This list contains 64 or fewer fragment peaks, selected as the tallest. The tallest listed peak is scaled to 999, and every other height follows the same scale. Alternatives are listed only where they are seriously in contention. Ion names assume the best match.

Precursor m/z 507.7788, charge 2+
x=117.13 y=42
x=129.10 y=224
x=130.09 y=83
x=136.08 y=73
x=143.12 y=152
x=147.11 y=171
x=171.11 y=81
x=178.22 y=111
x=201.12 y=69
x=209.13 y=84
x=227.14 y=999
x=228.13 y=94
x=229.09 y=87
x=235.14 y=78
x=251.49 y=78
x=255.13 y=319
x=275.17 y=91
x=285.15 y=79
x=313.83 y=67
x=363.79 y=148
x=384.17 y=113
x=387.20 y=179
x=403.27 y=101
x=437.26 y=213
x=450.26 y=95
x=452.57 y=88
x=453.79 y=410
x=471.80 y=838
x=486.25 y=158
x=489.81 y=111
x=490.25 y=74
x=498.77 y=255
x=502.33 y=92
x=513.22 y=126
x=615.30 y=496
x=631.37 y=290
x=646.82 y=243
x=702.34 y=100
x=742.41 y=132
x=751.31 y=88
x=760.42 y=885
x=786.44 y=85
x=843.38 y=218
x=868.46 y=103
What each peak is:
- y1, 147.11
- y2, 275.17
- y3, 403.27
- y4, 502.33
- y5, 631.37
- y6, 760.42
- y7^2+, 437.26
- b2, 255.13
- b3, 384.17
- b4, 513.22
- b7, 868.46
- y1-18, 129.10
- y1-17, 130.09
- y6-18, 742.41
- a2, 227.14
- precursor-18^2+, 498.77
- internal EEVK, 486.25
Peptide: [Delta:H(2)C(2)]-DLEEVKQK
Reliability: 0.80
Measured neutral mass: 1013.543 Da

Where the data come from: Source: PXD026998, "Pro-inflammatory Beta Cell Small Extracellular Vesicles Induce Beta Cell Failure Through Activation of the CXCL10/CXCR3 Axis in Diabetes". The sample originates from Mus musculus. Conditions of this sample: strain: MIN6; material: small extracellular vesicles from beta cells; treatment: pro-inflammatory cytokines. Peptides were produced with trypsin as the protease. Fragment spectra were generated by HCD and measured on Orbitrap Fusion Lumos.